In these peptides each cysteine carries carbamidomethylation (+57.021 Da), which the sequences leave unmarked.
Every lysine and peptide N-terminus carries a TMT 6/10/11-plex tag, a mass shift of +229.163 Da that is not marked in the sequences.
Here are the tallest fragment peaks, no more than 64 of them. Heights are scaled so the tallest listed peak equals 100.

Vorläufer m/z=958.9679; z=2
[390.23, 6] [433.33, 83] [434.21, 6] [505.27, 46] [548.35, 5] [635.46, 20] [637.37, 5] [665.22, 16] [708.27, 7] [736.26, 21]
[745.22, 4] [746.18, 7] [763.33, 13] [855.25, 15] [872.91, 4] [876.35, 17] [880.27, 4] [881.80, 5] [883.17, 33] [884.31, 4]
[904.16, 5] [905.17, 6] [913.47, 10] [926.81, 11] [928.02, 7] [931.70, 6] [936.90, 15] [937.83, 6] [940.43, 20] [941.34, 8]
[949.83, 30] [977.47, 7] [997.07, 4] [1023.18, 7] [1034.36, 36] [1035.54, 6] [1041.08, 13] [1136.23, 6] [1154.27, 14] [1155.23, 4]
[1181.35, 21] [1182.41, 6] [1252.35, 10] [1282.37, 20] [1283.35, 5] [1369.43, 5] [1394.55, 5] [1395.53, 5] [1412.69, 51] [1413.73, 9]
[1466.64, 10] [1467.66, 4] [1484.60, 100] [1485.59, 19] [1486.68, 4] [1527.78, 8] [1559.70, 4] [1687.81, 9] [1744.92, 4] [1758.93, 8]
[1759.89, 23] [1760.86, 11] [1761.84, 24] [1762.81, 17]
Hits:
1) CDCAFGTLQSDGK (99%)
Modified residues: only the fixed ones | Chemical formula: C74[13C]8H131N19[15N]2O27S2 | Calculated mass: 1915.9174 Da | Intensity explained: 77% | Bonds covered: 11 of 12 | Source protein: Low-density lipoprotein receptor-related protein 2 (LRP2, P98164) | Location: 2368-2380 | Species: Homo sapiens | Order not shown by the fragments: G12-K13
Assigned peaks: y2 433.33, y3 548.35, y4 635.46, y5 763.33, y6 876.35, y7 977.47, y8 1034.36, y9 1181.35, y10 1252.35, y11 1412.69, y12 1527.78, b1 390.23, b2 505.27, b3 665.22, b4 736.26, b5 883.17, b6 940.43, b8 1154.27, b9 1282.37, b10 1369.43, b11 1484.60, y5-H2O 745.22, y5-NH3 746.18, y11-H2O 1394.55, b7-H2O 1023.18, b11-H2O 1466.64, a3 637.37, a4 708.27, a5 855.25, p-H2O 2+ 949.83, y2 isotope 434.21, b5 isotope 884.31, b6 isotope 941.34, y8 isotope 1035.54, b8 isotope 1155.23, y9 isotope 1182.41, b9 isotope 1283.35, y11 isotope 1413.73, b11 isotope 1485.59

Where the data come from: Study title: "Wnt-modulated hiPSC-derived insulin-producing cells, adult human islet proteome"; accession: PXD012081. The specimen is from Homo sapiens. The sample: run type: fraction series; material: hiPSC-derived pancreatic endocrine cells and adult pancreatic islets (mixed in TMT pool); extract: basic pH reversed-phase peptide fraction. The sample was digested using trypsin. Measured on Orbitrap Fusion (CID). Fragments were measured at unit resolution, so match them within 0.5 m/z.